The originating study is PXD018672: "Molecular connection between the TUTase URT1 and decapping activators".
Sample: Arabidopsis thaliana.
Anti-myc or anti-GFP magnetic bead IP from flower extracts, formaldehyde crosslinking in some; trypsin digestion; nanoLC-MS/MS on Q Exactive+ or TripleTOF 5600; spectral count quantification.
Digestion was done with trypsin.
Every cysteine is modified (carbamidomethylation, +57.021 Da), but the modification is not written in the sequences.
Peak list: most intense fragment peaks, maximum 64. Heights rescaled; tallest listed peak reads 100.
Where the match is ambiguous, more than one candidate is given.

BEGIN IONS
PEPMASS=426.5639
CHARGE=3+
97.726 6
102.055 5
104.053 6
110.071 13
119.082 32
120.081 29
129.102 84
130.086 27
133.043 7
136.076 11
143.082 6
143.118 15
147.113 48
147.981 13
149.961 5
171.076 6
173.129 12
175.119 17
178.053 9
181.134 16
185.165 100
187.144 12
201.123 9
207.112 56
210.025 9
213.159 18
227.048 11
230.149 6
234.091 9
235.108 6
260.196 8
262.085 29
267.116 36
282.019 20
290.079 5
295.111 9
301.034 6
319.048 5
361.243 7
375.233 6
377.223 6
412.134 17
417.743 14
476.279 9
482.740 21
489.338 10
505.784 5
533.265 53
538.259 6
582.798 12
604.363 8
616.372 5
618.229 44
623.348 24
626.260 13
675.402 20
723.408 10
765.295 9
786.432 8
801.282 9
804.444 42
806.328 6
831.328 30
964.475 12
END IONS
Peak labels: 147.11 y1, 260.20 y2, 361.24 y3, 489.34 y4, 604.36 y5, 675.40 y6, 804.44 y7, 964.48 y8, 482.74 y8^2+, 533.27 y9^2+, 582.80 y10^2+, 213.16 b2, 129.10 y1-H2O, 130.09 y1-NH3, 786.43 y7-H2O, 185.17 a2, 102.06 imm. E, 133.04 imm. C(cam)
Top candidate: LVTCEADKTIK, very strong
Modified residues: only the fixed ones
Formula: C54H96N14O19S
Calculated monoisotopic mass: 1276.6697 Da
Precursor error: +0.1 ppm
Explained intensity: 44%
Observed mass: 1276.670 Da